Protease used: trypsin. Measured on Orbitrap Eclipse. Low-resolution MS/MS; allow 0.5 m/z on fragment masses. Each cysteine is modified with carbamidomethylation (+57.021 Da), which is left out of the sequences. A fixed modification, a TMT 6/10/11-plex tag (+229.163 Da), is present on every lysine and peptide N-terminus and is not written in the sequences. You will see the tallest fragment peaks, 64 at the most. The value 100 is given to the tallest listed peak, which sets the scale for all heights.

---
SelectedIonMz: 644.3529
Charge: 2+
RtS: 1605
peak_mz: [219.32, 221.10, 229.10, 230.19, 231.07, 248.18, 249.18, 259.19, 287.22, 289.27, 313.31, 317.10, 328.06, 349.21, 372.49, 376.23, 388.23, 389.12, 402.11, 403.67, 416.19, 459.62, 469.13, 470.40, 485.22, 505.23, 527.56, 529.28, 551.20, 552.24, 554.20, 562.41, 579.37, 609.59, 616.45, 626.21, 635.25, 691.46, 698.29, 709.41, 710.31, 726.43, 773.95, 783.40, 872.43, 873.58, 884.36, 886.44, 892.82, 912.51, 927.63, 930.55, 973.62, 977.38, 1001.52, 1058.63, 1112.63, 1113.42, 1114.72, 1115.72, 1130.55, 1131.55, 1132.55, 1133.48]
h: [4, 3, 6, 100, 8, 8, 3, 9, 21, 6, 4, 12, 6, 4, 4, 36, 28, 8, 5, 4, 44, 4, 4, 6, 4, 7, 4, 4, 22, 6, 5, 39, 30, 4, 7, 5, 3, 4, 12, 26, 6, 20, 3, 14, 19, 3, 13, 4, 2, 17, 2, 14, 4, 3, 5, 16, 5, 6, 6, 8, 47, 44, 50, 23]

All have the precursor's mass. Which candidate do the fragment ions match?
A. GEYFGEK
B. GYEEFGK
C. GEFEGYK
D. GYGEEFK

(A)

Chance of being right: 99%
Assigned peaks:
ion	m/z
y1	376.23
y2	505.23
y3	562.41
y4	709.41
y5	872.43
y6	1001.52
b1	287.22
b2	416.19
b3	579.37
b4	726.43
b5	783.40
b6	912.51
y4-H2O	691.46
a1	259.19
a2	388.23
a3	551.20
a6	884.36
y4+i	710.31
y5+i	873.58